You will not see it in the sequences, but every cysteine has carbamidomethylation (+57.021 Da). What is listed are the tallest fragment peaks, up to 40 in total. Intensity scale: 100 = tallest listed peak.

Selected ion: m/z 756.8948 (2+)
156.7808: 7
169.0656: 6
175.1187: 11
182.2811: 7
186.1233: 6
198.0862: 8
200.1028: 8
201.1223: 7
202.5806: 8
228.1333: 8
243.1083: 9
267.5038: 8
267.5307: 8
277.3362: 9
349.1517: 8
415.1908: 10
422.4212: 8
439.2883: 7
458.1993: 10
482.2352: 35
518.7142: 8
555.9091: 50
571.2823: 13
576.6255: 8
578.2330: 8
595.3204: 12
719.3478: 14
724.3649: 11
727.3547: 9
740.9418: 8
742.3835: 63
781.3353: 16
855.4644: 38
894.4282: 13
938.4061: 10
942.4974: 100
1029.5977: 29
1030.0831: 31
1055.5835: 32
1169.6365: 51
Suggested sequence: (carb)-TAQNLSIFLGSYR (prob. 0.99)
Modified residues: carbamylation on the N-terminus; Explained intensity: 58%; Source protein: Protein diaphanous homolog 2 (DIAPH2, O60879); Protein positions: 713-725; Neutral mass: 1511.775 Da; Order taken from the database: T1-Q3, G10-Y12
Peak annotations: y_1 (175.1187), b_2-H2O (198.0862), internal AQ (200.1028), internal LS (201.1223), internal NL (228.1333), internal QN (243.1083), b_4 (458.1993), y_4 (482.2352), b_5 (571.2823), y_5 (595.3204), y_6-H2O (724.3649), y_6 (742.3835), y_7 (855.4644), y_8 (942.4974), y_9 (1055.5835), y_10 (1169.6365)

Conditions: The biological material was derived from Homo sapiens. The sample: strain: NB4; material: cells; medium: RPMI-1640; method: label-free nanoLC-MS/MS, Q Exactive, Top10 HCD. Proteins were cut into peptides with trypsin. Dissociation method: HCD.